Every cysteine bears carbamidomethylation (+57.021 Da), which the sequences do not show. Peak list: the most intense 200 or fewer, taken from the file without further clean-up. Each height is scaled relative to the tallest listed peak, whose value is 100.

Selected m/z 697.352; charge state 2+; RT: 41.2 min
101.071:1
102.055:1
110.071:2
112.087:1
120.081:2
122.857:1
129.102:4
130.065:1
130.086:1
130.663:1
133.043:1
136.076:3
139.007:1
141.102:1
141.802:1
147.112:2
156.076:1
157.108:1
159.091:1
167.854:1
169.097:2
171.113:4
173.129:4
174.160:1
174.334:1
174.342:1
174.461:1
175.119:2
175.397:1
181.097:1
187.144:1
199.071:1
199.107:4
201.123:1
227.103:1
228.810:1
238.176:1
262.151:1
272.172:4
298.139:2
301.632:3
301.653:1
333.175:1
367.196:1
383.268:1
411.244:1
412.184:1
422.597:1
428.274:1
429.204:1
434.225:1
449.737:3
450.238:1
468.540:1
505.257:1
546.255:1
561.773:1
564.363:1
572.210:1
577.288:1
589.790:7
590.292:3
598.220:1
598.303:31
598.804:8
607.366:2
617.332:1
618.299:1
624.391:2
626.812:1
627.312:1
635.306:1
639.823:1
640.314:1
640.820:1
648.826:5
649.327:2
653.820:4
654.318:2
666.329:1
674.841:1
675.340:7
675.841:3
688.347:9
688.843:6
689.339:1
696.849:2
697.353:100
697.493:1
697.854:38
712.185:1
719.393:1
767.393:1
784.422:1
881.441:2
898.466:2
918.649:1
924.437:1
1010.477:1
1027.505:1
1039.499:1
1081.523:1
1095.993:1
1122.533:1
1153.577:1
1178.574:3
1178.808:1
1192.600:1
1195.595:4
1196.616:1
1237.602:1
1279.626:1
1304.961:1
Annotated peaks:
m/z 175.119: y1
m/z 272.172: y2
m/z 428.274: y3
m/z 624.391: y5
m/z 784.422: y6
m/z 898.466: y7
m/z 449.737: y7²⁺
m/z 1027.505: y8
m/z 1195.595: y10
m/z 598.303: y10²⁺
m/z 648.826: y11²⁺
m/z 199.107: b2
m/z 367.196: b4
m/z 1122.533: b10
m/z 561.773: b10²⁺
m/z 157.108: y1-H2O
m/z 411.244: y3-NH3
m/z 607.366: y5-NH3
m/z 767.393: y6-NH3
m/z 881.441: y7-NH3
m/z 1010.477: y8-NH3
m/z 505.257: y8-H2O²⁺
m/z 1081.523: y9-NH3
m/z 1178.574: y10-NH3
m/z 589.790: y10-NH3²⁺
m/z 1279.626: y11-NH3
m/z 639.823: y11-H2O²⁺
m/z 640.314: y11-NH3²⁺
m/z 181.097: b2-H2O
m/z 171.113: a2
m/z 688.347: precursor-H2O²⁺
m/z 697.353: precursor²⁺
m/z 141.102: internal PA-CO
m/z 169.097: internal PA
m/z 298.139: internal PAE
m/z 412.184: internal PAEN
m/z 572.210: internal PAENC
m/z 102.055: imm. E
m/z 112.087: imm. R-NH3
m/z 133.043: imm. C(cam)
m/z 450.238: y7²⁺ isotope
m/z 590.292: y10-NH3²⁺ isotope
m/z 598.804: y10²⁺ isotope
m/z 640.820: y11-NH3²⁺ isotope
m/z 649.327: y11²⁺ isotope
m/z 688.843: precursor-H2O²⁺ isotope
m/z 689.339: precursor-H2O²⁺ 2nd isotope
m/z 697.854: precursor²⁺ isotope
Leading candidate: PTPAENCPVRPR
Confidence: secure
Other possibilities: none
Modified residues: only the fixed ones
Molecular formula: C58H96N20O18S
Share of listed intensity explained: 78%
Bond coverage: 9 of 11
Neutral mass: 1392.689 Da
Peptide ends: one end was not made by the enzyme
Residues the ladder does not order: P3-A4, P8-V9

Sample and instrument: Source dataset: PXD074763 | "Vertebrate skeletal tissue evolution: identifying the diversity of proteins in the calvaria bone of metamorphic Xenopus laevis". The sample comes from Xenopus laevis. The sample: material: calvaria bone (frontoparietal); time: stage NF60 (metamorphic tadpole). The protease here was trypsin. Mass spectrometer: Q Exactive HF-X. Fragmentation method: HCD.